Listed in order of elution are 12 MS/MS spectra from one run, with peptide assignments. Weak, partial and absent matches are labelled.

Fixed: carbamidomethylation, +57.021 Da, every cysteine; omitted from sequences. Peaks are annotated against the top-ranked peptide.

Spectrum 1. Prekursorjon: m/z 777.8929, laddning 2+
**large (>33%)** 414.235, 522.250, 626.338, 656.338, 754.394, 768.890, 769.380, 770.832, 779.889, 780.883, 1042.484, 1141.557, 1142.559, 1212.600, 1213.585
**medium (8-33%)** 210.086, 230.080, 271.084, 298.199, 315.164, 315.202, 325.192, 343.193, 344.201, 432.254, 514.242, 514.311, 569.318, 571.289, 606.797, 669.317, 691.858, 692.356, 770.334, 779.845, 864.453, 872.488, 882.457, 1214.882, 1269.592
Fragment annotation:
1042.484 → y9
626.338 → y6
1212.600 → y11
414.235 → b5
769.380 → parent-NH3^2+
656.338 → y12^2+
754.394 → y7
1141.557 → y10
768.890 → parent-H2O^2+
606.797 → y11^2+
692.356 → y13^2+ isotope
882.457 → y8
343.193 → b4
571.289 → y10^2+
691.858 → y13^2+
432.254 → y4
569.318 → y5
325.192 → b4-H2O
864.453 → y8-H2O
315.202 → a4
Putative peptide: ATAVAVCQQGHGSIR
Posterior probability: 0.99
Competing matches: n/a
Chemical formula: C63H107N23O21S
Monoisotopic mass: 1553.7733 Da
Error: -1.3 ppm
Cleavages seen: 10 of 14
Measured neutral mass: 1553.771 Da
Stretches of unproven order: A1-T2, G12-R15

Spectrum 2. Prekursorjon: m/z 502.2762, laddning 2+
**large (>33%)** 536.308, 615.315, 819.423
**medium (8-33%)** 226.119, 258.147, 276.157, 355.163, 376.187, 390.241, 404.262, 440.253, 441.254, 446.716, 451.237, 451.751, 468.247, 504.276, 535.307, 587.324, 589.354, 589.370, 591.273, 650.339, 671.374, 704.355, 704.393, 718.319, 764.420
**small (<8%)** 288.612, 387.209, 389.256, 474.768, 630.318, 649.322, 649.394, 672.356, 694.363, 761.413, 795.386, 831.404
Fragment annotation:
536.308 → y4
615.315 → b5
355.163 → b3
764.420 → y6
587.324 → a5
376.187 → DIF internal
258.147 → y2-H2O
468.247 → b4
440.253 → a4
276.157 → y2
649.394 → y5
Putative peptide: E(-h2o)KDIFIEK
Posterior probability: 0.85
Competing matches: n/a
Chemical formula: C47H74N10O14
Monoisotopic mass: 1002.5386 Da
Error: -0.7 ppm
Cleavages seen: 5 of 7
Measured neutral mass: 1002.538 Da
Stretches of unproven order: E1-K2, E7-K8

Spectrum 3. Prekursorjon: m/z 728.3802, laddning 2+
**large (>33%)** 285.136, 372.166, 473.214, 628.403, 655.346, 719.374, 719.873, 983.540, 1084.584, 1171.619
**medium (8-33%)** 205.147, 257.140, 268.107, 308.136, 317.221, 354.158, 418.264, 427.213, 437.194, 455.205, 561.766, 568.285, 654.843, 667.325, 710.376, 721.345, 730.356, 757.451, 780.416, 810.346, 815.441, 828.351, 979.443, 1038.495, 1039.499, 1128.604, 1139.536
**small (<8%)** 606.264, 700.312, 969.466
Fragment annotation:
285.136 → b2
1171.619 → y11
719.873 → parent-NH3^2+
719.374 → parent-H2O^2+
628.403 → y6
654.843 → y12^2+
418.264 → y4
257.140 → a2
317.221 → y3
828.351 → b7
757.451 → y7
1139.536 → b10
1039.499 → b9 isotope
1038.495 → b9
810.346 → b7-H2O
Putative peptide: FHP(ox)TAEEPLTLGK
Posterior probability: 0.70
Competing matches: n/a
Measured neutral mass: 1454.746 Da

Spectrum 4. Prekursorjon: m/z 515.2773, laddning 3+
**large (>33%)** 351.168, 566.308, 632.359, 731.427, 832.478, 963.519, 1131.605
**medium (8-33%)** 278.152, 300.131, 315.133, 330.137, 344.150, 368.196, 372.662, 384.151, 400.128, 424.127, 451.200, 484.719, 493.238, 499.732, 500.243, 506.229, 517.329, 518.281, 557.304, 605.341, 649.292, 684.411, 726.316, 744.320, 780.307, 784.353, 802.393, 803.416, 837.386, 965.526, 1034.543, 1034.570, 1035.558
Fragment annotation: none made
Putative peptide: no reliable match
Measured neutral mass: 1542.810 Da

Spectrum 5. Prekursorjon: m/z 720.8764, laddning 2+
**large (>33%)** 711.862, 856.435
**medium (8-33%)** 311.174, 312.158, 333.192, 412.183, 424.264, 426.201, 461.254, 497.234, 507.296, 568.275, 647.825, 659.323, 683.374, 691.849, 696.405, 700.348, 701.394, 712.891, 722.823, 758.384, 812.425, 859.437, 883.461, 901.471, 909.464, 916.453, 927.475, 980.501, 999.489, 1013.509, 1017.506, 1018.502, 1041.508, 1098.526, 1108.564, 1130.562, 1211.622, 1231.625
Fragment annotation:
758.384 → y6
683.374 → b7
1108.564 → b11
426.201 → PEAQ internal
999.489 → y9
311.174 → b3-H2O
916.453 → y8
909.464 → b9
980.501 → b10
461.254 → y3
312.158 → b3-NH3
333.192 → y2
507.296 → b5-H2O
859.437 → y7
Putative peptide: QVTIT(-h2o)GTPEAQWK
Posterior probability: 0.65
Competing matches: QVT(-h2o)ITGTPEAQWK - 0.15
Same sequence; the site is what is uncertain.
Measured neutral mass: 1439.738 Da

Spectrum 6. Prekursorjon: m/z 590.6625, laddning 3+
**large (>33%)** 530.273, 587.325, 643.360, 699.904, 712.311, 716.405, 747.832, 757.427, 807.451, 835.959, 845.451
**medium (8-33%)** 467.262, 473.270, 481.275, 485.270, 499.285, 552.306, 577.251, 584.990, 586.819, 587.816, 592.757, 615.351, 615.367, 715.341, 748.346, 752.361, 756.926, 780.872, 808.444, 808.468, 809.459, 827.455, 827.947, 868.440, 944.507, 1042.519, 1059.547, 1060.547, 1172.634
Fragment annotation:
845.451 → y7
643.360 → y11^2+
587.325 → y10^2+ isotope
716.405 → y6
757.427 → y13^2+ isotope
699.904 → y12^2+
530.273 → y9^2+
756.926 → y13^2+
586.819 → y10^2+
944.507 → y8
1060.547 → y9 isotope
1059.547 → y9
1172.634 → y10
615.351 → y5
1042.519 → y9-NH3
Putative peptide: AGQNLLLDVETTRPNK selected as M+1
Posterior probability: 0.95
Competing matches: n/a
Chemical formula: C75H129N23O26
Monoisotopic mass: 1767.9479 Da
Cleavages seen: 9 of 15
Measured neutral mass: 1768.966 Da (M+1 peak)
Stretches of unproven order: A1-Q3, T12-K16

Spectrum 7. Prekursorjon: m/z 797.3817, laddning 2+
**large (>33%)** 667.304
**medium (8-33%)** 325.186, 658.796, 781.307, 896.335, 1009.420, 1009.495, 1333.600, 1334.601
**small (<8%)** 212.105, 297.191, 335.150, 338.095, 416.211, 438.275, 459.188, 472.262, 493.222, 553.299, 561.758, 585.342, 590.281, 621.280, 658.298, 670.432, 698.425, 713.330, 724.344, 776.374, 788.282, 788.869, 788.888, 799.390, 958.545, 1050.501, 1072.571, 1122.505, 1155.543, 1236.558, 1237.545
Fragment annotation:
667.304 → y11^2+
1009.420 → y8
896.335 → y7
781.307 → y6
325.186 → LPN internal
1334.601 → y11 isotope
1333.600 → y11
658.796 → y11-NH3^2+
585.342 → b5
553.299 → PNILD internal
1122.505 → y9
493.222 → y4
438.275 → LPNI internal
472.262 → b4
621.280 → y5
698.425 → b6
658.298 → y11-H2O^2+
212.105 → PN internal
788.869 → parent-NH3^2+
713.330 → PNILDC internal
335.150 → y2
670.432 → a6
1236.558 → y10
561.758 → y9^2+
Putative peptide: FLPNILDCQSACR
Posterior probability: 0.99
Competing matches: n/a
Chemical formula: C67H108N20O21S2
Monoisotopic mass: 1592.7439 Da
Error: +3.1 ppm
Cleavages seen: 9 of 12
Measured neutral mass: 1592.749 Da
Stretches of unproven order: F1-L2, S10-A11, C12-R13

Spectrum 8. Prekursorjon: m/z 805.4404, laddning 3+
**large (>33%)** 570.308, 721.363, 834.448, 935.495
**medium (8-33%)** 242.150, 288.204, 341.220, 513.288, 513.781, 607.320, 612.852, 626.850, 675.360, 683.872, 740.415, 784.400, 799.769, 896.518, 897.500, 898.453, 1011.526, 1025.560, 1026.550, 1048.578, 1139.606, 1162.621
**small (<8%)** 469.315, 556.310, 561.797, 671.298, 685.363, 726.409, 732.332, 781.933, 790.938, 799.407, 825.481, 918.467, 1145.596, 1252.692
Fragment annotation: none made
Putative peptide: none found
Measured neutral mass: 2413.299 Da

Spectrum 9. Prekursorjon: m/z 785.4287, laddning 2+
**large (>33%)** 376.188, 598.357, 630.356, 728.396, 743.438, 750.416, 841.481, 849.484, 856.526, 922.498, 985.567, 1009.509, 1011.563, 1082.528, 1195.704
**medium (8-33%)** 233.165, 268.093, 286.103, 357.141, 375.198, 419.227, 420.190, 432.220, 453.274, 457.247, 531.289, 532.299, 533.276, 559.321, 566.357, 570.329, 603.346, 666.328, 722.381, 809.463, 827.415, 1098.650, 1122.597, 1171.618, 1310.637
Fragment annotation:
1195.704 → y10
598.357 → y10^2+
985.567 → y8
743.438 → y6
630.356 → y5
856.526 → y7
531.289 → y4
566.357 → PIELL internal
453.274 → PIEL internal
432.220 → y3
1098.650 → y9
Putative peptide: DAN(deam)APIELLVVEQR selected as M+2
Posterior probability: 0.50
Competing matches: DANAPIELLVVEQR selected as M+3 - 0.40
A deamidated peptide is hard to tell from a heavier isotope of the unmodified one.
Measured neutral mass: 1568.843 Da (M+2 peak)

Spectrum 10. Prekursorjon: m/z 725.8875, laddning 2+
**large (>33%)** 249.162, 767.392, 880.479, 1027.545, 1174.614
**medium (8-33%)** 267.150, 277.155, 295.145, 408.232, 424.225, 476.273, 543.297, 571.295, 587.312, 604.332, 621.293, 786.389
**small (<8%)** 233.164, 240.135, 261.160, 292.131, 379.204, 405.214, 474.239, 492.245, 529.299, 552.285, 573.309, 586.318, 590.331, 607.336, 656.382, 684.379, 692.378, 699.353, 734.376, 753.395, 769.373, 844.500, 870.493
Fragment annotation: none made
Putative peptide: none found
Measured neutral mass: 1449.760 Da

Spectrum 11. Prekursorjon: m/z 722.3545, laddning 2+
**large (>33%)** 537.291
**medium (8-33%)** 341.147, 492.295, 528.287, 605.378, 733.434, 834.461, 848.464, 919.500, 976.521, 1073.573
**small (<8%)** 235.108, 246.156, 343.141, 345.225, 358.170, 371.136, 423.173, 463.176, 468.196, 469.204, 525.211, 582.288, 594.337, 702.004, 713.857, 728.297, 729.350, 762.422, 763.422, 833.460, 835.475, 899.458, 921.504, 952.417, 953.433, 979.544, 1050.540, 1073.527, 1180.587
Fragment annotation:
537.291 → y10^2+
1073.573 → y10
976.521 → y9
848.464 → y7
733.434 → y6
605.378 → y5
919.500 → y8
492.295 → y4
341.147 → PGAD internal
528.287 → y10-H2O^2+
371.136 → b3
345.225 → y3
525.211 → b5
246.156 → y2
582.288 → PGADQL internal
469.204 → PGADQ internal
343.141 → a3
468.196 → b4
952.417 → b9
Putative peptide: CN(-nh3)LPGADQLFVAR
Posterior probability: 0.75
Competing matches: n/a
Measured neutral mass: 1442.694 Da

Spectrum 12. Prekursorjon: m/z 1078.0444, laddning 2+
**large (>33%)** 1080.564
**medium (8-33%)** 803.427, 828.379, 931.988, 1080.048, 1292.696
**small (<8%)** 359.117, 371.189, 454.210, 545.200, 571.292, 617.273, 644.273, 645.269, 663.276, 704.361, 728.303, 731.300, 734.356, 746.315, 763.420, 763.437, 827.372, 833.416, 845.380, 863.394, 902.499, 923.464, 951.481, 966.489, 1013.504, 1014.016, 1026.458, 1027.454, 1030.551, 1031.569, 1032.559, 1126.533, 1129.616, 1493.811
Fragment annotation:
931.988 → y16^2+
803.427 → y7
1292.696 → y11
1030.551 → y9
734.356 → PSWTVY internal
746.315 → b6-H2O
902.499 → y8
1129.616 → y10
845.380 → b7-H2O
704.361 → y6
571.292 → PSWTV internal
863.394 → b7
645.269 → b5-H2O
1027.454 → b8 isotope
1026.458 → b8
923.464 → y16-NH3^2+
663.276 → b5
1013.504 → y17^2+
Putative peptide: EYPSWTVYVQVVTNE(me)QAK
Posterior probability: 0.80
Competing matches: n/a
Measured neutral mass: 2154.074 Da

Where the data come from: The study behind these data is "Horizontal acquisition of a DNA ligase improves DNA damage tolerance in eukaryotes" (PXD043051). The material is from Adineta vaga. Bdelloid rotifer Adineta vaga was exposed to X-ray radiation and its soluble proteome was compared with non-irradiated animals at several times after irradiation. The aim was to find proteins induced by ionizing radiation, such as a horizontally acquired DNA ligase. Enzyme: trypsin. Run on timsTOF Pro.